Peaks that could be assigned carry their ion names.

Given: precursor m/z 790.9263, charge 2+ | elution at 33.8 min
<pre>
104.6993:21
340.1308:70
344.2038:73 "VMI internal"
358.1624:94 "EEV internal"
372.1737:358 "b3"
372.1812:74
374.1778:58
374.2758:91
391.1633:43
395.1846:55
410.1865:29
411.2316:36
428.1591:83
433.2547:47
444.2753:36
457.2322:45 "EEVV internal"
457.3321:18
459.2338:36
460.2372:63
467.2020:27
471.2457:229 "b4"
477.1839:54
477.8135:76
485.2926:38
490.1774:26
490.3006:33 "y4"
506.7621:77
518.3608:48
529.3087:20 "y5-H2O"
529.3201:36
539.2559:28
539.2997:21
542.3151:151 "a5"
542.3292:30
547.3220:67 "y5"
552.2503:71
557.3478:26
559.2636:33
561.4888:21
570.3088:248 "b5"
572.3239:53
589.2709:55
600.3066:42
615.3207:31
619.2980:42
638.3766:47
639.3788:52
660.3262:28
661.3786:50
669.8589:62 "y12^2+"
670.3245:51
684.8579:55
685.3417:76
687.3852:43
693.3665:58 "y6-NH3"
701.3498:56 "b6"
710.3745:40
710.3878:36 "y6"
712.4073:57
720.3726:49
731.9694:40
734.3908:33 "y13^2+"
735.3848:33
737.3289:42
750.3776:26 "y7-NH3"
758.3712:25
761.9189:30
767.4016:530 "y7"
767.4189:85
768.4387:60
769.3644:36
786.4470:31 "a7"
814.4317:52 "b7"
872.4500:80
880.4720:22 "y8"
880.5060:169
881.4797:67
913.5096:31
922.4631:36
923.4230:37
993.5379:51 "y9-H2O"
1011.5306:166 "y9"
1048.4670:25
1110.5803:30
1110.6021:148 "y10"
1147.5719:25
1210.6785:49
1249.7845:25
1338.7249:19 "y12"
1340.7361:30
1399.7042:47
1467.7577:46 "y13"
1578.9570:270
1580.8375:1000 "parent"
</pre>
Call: IEEVVMIGYGSQKK (0.99)
Monoisotopic mass: 1579.8280 Da | Precursor mass error: +6.4 ppm | Species: Chryseobacterium nematophagum | Residues the ladder does not order: S11-K14

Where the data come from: This sample is of Chryseobacterium nematophagum origin. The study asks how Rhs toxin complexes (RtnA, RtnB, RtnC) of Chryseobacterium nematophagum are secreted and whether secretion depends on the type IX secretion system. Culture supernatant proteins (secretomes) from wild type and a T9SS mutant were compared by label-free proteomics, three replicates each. Sample conditions: material: culture supernatant (secreted proteins); genotype: wild type; time: overnight culture; extract: TCA precipitation. Proteins were cut into peptides with trypsin. Run on timsTOF HT.